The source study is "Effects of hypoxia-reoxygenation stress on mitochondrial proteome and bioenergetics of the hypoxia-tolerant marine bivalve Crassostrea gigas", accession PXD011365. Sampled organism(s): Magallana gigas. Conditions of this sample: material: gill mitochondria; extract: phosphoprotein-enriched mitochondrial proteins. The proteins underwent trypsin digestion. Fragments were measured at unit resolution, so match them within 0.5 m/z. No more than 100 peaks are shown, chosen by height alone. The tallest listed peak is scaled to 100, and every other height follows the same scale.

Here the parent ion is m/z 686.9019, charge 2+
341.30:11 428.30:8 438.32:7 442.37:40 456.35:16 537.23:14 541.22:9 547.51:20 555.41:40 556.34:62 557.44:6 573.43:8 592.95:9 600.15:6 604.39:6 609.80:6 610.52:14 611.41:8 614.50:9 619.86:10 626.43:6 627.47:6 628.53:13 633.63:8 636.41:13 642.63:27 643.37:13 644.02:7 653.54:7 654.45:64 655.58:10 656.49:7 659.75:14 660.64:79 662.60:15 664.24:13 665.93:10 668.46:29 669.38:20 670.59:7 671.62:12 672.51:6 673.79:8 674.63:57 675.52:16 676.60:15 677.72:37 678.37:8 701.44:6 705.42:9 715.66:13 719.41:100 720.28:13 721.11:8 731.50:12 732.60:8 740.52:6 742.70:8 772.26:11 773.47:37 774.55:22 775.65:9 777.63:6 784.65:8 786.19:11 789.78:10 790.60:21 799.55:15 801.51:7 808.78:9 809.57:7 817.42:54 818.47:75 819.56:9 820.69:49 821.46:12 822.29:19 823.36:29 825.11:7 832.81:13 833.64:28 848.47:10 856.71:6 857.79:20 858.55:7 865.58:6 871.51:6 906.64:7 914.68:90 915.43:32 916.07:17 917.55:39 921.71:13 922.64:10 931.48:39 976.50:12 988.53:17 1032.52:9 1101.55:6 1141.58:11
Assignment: SAILAVVYNPLGR (prob. 99%)
Modifications: none; Backbone bonds with an ion: 8 of 12; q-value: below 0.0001; Order not fixed by the main ion series: A2-I3, P10-R13
Interpreted peaks:
ion	m/z
a5	428.30
b5-H2O	438.32
y4	442.37
b5	456.35
b6	555.41
y5	556.34
y5+i	557.44
a7	626.43
b7-H2O	636.41
y12^2	643.37
b7	654.45
b7+i	655.58
p-H2O^2	677.72
y6-H2O	701.44
y6	719.41
y6+i	720.28
b8-H2O	799.55
y7-NH3	801.51
b8	817.42
y7	818.47
y7+i	819.56
y8	917.55
b9	931.48
y9	988.53
y10	1101.55